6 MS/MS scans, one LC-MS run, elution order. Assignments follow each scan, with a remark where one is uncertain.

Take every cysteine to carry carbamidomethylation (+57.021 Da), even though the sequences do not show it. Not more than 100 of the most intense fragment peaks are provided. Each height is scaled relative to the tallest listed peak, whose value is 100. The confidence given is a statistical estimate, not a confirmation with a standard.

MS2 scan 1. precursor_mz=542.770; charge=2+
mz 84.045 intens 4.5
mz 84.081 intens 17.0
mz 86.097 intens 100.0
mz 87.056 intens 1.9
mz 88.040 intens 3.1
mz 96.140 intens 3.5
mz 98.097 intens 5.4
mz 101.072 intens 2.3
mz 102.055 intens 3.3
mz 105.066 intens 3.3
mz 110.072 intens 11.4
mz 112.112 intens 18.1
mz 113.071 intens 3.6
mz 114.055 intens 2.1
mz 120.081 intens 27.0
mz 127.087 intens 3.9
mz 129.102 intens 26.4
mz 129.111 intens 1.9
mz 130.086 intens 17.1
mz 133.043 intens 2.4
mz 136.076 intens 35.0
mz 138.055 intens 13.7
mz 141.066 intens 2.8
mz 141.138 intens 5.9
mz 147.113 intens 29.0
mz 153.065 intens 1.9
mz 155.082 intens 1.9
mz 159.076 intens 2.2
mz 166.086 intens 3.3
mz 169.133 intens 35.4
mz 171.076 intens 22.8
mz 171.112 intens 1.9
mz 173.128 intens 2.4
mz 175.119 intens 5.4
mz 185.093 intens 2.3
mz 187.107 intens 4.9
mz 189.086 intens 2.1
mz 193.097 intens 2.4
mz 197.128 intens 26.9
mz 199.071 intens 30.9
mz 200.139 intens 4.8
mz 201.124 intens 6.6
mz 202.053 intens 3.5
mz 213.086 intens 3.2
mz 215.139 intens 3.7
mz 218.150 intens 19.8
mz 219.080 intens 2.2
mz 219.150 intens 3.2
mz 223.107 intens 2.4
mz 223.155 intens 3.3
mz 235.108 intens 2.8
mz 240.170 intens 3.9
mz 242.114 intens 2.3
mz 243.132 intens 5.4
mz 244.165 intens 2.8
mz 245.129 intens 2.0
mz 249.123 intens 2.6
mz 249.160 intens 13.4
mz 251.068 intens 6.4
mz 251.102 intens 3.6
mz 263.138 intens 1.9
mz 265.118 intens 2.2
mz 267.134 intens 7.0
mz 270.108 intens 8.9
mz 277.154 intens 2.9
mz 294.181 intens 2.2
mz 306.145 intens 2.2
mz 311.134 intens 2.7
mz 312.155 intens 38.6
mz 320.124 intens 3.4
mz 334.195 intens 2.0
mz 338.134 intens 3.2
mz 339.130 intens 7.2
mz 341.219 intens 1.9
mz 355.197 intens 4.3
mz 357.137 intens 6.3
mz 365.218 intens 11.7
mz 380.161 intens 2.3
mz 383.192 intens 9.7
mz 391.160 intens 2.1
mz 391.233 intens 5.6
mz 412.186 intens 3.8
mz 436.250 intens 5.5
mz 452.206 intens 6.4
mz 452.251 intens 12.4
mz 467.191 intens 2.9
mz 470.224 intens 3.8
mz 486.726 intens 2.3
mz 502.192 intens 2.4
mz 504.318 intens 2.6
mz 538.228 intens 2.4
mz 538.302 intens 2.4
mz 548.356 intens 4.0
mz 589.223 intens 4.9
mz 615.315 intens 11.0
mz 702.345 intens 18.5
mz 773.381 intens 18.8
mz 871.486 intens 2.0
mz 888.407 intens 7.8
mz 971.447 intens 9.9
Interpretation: [+26.0157]-LGDASYSFAK (80%)
Peak identities:
* 86.10 = immonium L/I
* 312.16 = b3
* 169.13 = a2
* 136.08 = immonium Y
* 147.11 = y1
* 120.08 = immonium F
* 197.13 = b2
* 129.10 = y1-H2O
* 218.15 = y2
* 773.38 = y7
* 702.35 = y6
* 112.11 = a1
* 130.09 = y1-NH3
* 84.08 = immonium K-NH3
* 452.25 = y4
* 365.22 = y3
* 615.32 = y5
* 383.19 = b4
* 888.41 = y8
* 201.12 = y2-NH3
* 200.14 = y2-H2O
* 355.20 = a4
* 470.22 = b5
* 251.10 = int(SY)
* 320.12 = int(SYS-H2O)
* 338.13 = int(SYS)
* 88.04 = immonium D
* 235.11 = int(SF)
* 141.07 = int(AS-H2O)
* 223.11 = int(SY-CO)
* 159.08 = int(AS)
* 306.15 = int(SFA)

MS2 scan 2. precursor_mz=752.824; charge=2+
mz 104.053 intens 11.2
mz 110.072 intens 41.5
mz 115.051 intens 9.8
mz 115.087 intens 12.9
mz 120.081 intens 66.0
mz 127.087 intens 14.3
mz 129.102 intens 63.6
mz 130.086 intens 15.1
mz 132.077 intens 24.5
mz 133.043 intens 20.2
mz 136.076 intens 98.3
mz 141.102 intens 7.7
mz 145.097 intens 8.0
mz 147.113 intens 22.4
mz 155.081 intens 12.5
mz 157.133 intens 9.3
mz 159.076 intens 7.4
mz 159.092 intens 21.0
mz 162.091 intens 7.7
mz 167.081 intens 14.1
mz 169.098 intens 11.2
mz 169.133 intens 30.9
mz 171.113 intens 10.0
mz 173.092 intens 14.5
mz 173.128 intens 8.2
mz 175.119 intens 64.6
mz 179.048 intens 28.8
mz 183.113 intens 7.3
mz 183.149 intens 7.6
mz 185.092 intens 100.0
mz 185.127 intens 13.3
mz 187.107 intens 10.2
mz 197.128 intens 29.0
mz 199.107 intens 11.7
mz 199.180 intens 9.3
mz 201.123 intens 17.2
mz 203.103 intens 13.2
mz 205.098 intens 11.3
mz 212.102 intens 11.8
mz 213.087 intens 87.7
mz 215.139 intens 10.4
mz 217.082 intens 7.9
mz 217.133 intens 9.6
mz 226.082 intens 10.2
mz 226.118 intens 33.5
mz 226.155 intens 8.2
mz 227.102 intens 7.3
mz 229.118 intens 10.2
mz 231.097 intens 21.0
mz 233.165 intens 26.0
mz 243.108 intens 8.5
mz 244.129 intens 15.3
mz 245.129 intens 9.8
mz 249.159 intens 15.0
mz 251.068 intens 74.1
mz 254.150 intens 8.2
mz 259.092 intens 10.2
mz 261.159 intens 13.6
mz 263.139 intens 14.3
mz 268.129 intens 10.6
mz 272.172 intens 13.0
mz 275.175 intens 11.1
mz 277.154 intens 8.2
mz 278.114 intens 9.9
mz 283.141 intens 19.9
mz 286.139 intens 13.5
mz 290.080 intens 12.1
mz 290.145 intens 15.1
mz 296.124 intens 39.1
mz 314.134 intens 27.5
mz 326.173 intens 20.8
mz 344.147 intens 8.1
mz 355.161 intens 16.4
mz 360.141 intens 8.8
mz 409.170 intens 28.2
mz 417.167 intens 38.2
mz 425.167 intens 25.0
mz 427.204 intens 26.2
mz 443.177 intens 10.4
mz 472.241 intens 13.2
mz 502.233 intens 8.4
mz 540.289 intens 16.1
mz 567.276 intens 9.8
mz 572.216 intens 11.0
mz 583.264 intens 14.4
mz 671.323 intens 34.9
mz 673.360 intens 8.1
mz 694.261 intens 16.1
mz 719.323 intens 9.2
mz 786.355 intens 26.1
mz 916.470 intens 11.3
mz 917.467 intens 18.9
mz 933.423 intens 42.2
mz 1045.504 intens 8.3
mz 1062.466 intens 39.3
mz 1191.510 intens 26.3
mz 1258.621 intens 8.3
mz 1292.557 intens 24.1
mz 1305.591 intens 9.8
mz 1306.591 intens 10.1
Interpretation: [+26.0157]-DATEEFDMLHDR (85%)
Mods: an acetaldehyde adduct on the N-terminus
Matched intensity: 37%
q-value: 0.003
Residues the ladder does not order: D1-A2
Peak identities:
* 185.09 = a2
* 213.09 = b2
* 120.08 = immonium F
* 175.12 = y1
* 933.42 = y7
* 110.07 = immonium H
* 1062.47 = y8
* 296.12 = b3-H2O
* 671.32 = y5
* 314.13 = b3
* 1191.51 = y9
* 427.20 = y3
* 786.36 = y6
* 425.17 = b4-H2O
* 1292.56 = y10
* 540.29 = y4
* 290.15 = y2
* 286.14 = a3
* 104.05 = immonium M
* 572.22 = b5
* 443.18 = b4
* 360.14 = int(TEE)

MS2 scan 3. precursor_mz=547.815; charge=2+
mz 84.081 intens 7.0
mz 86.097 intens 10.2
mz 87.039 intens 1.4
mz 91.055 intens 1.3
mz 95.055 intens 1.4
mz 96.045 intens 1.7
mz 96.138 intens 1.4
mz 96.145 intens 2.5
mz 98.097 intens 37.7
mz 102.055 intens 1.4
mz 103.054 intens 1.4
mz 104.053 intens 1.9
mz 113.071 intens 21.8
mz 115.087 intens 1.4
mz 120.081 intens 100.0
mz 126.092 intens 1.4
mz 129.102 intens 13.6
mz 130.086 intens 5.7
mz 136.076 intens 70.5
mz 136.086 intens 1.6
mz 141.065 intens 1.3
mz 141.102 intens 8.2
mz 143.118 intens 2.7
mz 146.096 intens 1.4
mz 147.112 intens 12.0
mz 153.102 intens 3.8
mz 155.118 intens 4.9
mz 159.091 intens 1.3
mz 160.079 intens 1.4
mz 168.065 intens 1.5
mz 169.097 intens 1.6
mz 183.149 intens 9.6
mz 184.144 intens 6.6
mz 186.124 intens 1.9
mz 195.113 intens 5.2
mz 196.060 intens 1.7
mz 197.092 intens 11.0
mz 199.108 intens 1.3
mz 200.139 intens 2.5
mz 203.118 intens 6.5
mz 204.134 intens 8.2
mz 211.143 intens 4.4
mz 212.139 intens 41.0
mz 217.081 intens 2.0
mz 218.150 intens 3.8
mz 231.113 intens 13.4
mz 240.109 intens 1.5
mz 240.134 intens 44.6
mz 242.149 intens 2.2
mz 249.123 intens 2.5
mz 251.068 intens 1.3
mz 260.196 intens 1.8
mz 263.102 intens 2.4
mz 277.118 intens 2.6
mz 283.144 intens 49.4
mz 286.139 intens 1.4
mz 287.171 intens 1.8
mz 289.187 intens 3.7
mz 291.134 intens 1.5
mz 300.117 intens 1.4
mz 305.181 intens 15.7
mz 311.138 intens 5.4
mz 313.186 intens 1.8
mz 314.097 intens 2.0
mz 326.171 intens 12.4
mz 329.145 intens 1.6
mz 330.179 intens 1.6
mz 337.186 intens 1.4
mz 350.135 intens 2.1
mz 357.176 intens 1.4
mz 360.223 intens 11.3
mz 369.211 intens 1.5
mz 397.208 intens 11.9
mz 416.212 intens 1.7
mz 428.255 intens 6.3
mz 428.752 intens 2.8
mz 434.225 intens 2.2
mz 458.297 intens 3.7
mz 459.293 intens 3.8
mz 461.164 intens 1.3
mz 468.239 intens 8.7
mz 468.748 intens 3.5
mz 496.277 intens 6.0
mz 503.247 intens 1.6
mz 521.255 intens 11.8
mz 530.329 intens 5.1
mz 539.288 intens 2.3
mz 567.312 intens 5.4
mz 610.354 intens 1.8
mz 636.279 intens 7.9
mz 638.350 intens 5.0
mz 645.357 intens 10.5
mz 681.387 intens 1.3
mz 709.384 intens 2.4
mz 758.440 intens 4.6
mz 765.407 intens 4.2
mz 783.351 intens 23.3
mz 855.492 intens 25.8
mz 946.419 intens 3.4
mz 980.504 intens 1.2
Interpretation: [+26.0157]-VNPLDAVAAAK (90%)
Mods: an acetaldehyde adduct on the N-terminus
Matched intensity: 36%
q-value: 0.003
Residues the ladder does not order: none
Peak identities:
* 240.13 = b2
* 212.14 = a2
* 98.10 = a1
* 855.49 = y9
* 129.10 = y1-H2O
* 326.17 = int(PLD)
* 147.11 = y1
* 397.21 = int(PLDA)
* 360.22 = y4
* 645.36 = y7
* 86.10 = immonium L/I
* 84.08 = immonium K-NH3
* 496.28 = int(PLDAV)
* 130.09 = y1-NH3
* 567.31 = int(PLDAVA)
* 530.33 = y6
* 758.44 = y8
* 218.15 = y2
* 459.29 = y5
* 289.19 = y3
* 200.14 = y2-H2O
* 242.15 = int(AVA)
* 313.19 = int(AVAA)
* 286.14 = int(DAV)
* 357.18 = int(DAVA)
* 337.19 = b3
* 126.09 = b1

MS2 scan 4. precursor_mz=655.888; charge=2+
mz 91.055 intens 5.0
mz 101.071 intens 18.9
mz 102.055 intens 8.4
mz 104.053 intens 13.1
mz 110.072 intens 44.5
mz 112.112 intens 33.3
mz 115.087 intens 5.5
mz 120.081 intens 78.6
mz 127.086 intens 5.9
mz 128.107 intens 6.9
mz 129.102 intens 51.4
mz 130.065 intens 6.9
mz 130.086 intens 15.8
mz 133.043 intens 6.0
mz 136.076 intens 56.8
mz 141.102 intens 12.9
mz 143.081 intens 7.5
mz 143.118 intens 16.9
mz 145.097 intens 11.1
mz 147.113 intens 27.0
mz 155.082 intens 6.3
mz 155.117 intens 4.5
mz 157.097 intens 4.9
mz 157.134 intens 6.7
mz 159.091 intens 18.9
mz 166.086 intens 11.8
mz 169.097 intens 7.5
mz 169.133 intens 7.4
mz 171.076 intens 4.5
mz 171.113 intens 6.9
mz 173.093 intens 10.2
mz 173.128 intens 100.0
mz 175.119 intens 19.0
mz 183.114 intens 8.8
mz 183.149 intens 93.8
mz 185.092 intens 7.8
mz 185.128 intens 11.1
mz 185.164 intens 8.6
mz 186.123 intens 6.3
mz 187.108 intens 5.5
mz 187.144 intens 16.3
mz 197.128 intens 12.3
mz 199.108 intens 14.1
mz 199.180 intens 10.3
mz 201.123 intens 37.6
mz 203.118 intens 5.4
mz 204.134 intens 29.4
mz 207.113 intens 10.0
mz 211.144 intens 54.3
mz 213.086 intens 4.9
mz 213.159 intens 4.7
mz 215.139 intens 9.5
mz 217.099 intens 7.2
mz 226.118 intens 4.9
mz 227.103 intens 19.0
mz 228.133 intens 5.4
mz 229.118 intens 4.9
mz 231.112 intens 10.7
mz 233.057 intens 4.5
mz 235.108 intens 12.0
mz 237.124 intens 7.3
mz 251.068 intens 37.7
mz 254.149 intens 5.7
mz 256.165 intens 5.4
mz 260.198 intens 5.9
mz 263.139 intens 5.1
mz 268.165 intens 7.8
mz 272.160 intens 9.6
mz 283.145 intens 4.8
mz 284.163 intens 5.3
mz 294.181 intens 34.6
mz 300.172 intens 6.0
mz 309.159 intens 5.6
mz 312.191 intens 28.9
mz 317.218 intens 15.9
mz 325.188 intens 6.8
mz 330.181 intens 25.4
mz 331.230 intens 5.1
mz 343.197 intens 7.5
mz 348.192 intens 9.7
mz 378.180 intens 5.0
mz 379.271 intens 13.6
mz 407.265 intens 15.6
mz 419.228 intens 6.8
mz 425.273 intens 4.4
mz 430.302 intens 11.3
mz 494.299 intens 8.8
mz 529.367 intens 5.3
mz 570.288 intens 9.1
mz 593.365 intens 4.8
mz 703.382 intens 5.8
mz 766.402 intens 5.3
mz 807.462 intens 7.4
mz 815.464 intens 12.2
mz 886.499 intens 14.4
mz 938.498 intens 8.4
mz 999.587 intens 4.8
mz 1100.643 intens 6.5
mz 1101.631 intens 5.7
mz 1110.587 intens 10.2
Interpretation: [+26.0157]-ALTLAGNDVLIGK (85%)
Mods: an acetaldehyde adduct on the N-terminus
Matched intensity: 30%
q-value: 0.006
Residues the ladder does not order: A1-L2, G6-D8
Peak identities:
* 183.15 = a2
* 211.14 = b2
* 129.10 = y1-H2O
* 294.18 = b3-H2O
* 204.13 = y2
* 312.19 = b3
* 147.11 = y1
* 317.22 = y3
* 130.09 = y1-NH3
* 407.27 = b4-H2O
* 886.50 = y9
* 815.46 = y8
* 430.30 = y4
* 343.20 = int(TLAG)
* 186.12 = y2-H2O
* 187.11 = y2-NH3
* 529.37 = y5
* 999.59 = y10
* 425.27 = b4

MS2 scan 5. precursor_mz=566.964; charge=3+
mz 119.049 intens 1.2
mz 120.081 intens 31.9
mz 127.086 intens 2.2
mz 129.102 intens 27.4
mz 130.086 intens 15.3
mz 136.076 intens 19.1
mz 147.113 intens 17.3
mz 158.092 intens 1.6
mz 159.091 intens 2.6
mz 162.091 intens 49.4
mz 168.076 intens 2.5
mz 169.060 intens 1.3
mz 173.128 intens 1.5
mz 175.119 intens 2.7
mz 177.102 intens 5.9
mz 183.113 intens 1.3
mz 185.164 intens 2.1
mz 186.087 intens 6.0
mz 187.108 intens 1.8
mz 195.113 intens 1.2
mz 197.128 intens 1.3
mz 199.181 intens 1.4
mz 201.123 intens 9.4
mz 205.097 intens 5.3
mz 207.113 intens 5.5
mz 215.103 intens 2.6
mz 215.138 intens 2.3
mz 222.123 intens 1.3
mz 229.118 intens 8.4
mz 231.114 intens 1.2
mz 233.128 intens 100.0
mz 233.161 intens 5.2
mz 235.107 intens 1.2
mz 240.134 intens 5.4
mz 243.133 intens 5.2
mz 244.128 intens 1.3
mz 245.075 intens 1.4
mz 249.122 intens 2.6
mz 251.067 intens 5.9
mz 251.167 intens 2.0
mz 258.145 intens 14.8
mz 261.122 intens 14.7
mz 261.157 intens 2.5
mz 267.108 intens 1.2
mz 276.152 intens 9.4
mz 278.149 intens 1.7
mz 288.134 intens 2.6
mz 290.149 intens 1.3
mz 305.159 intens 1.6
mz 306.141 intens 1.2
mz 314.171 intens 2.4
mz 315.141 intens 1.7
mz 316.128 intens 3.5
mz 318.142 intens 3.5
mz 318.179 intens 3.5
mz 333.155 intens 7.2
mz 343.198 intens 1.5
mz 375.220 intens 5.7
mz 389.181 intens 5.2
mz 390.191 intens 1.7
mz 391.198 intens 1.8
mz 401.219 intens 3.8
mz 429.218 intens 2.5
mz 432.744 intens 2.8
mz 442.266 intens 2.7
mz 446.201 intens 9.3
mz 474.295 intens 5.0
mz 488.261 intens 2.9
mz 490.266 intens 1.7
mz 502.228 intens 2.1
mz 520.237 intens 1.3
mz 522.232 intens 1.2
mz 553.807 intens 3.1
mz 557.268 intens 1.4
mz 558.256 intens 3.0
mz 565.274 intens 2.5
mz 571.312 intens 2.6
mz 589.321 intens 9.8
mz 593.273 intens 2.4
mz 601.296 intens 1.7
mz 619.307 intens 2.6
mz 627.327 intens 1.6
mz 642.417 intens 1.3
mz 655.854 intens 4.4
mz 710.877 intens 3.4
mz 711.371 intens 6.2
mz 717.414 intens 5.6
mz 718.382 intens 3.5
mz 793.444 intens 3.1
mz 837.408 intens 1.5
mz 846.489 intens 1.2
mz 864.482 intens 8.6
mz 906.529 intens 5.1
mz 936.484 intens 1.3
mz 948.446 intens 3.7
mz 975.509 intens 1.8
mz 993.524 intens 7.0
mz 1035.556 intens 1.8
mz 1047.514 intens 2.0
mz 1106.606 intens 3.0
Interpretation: [+26.0157]-AYQGFLEFKDVVEK (85%)
Mods: an acetaldehyde adduct on the N-terminus
Matched intensity: 71%
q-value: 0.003
Residues the ladder does not order: A1-Y2
Peak identities:
* 233.13 = a2
* 120.08 = immonium F
* 129.10 = y1-H2O
* 136.08 = immonium Y
* 147.11 = y1
* 130.09 = y1-NH3
* 258.15 = y2-H2O
* 261.12 = b2
* 589.32 = y5
* 201.12 = int(VE-CO)
* 276.15 = y2
* 446.20 = b4
* 864.48 = y7
* 229.12 = int(VE)
* 333.16 = int(QGF)
* 993.52 = y8
* 711.37 = y12-NH3 2+
* 186.09 = int(QG)
* 177.10 = int(GF-CO)
* 375.22 = y3
* 717.41 = y6
* 205.10 = int(GF)
* 389.18 = b3
* 243.13 = int(LE)
* 474.30 = y4
* 655.85 = y11 2+
* 318.18 = int(GFL)
* 710.88 = y12-H2O 2+
* 553.81 = y9 2+
* 1106.61 = y9
* 488.26 = y8-H2O 2+
* 432.74 = y7 2+
* 442.27 = int(KDVV)
* 571.31 = y5-H2O
* 215.10 = int(DV)
* 261.16 = int(FL)
* 565.27 = a5
* 314.17 = int(DVV)
* 593.27 = b5
* 215.14 = int(LE-CO)
* 187.11 = int(DV-CO)
* 975.51 = y8-H2O
* 391.20 = int(FKD)
* 490.27 = int(FKDV)
* 158.09 = int(QG-CO)
* 343.20 = int(KDV)
* 244.13 = int(KD)
* 520.24 = int(EFKD)

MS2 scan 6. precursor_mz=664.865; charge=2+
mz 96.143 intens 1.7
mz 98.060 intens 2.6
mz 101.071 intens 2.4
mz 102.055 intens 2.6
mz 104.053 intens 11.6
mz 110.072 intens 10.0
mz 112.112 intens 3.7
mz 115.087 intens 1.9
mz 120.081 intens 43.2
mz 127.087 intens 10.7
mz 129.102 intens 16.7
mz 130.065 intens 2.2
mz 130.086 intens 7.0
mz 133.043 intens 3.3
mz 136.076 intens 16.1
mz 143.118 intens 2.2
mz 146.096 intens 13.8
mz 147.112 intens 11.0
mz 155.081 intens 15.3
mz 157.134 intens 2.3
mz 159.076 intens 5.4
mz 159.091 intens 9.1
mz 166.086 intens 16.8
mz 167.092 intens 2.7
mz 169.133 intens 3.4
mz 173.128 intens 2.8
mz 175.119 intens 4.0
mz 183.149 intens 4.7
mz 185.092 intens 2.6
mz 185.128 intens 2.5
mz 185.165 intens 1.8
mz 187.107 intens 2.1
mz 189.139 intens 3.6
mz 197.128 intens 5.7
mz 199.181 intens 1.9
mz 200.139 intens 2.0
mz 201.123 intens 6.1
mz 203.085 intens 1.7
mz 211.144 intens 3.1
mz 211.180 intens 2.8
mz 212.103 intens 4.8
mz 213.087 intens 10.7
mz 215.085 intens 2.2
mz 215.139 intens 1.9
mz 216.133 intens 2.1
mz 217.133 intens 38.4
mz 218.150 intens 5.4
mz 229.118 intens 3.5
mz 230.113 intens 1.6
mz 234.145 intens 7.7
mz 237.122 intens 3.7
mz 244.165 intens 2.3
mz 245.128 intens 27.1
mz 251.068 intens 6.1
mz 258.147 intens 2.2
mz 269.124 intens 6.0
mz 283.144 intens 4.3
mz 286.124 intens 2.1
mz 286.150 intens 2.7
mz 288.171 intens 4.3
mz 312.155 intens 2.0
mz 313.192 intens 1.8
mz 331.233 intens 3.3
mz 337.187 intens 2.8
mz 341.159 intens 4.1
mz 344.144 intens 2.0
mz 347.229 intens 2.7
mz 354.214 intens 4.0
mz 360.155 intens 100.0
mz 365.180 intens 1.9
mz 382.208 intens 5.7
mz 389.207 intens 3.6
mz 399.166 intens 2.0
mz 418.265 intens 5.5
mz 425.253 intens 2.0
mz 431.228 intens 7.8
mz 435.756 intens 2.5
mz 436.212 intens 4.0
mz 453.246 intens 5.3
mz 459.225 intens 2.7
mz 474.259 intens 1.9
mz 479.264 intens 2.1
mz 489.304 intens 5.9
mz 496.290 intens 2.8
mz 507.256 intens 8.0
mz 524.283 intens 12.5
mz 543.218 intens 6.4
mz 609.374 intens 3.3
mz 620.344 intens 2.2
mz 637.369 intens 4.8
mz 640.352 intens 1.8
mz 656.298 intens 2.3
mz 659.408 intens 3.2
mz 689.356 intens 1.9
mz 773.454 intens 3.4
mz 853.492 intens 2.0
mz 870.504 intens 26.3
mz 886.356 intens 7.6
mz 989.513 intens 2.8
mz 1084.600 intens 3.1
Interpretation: [+26.0157]-FADVPNGLAAISK (60%); alternatively [+26.0157]-FADVPNGLAALSK (25%)
The I/L forms fit the peaks equally well.
Peak identities for the first candidate:
* 360.16 = b3
* 120.08 = immonium F
* 217.13 = a2
* 245.13 = b2
* 870.50 = y9
* 129.10 = y1-H2O
* 146.10 = a1
* 524.28 = int(PNGLAA)
* 147.11 = y1
* 431.23 = a4
* 234.15 = y2
* 130.09 = y1-NH3
* 201.12 = int(IS)
* 269.12 = int(PNG)
* 489.30 = y5
* 197.13 = int(VP)
* 382.21 = int(PNGL)
* 418.27 = y4
* 453.25 = int(PNGLA)
* 212.10 = int(PN)
* 773.45 = y8
* 169.13 = int(VP-CO)
* 659.41 = y7
* 1084.60 = y11
* 173.13 = int(IS-CO)
* 347.23 = y3
* 459.23 = b4
* 435.76 = y9 2+
* 185.13 = int(LA)
* 157.13 = int(LA-CO)
* 216.13 = y2-H2O
* 312.16 = int(DVP)

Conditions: Proteins were cut into peptides with trypsin. Fragmentation by HCD; spectra measured on Q Exactive.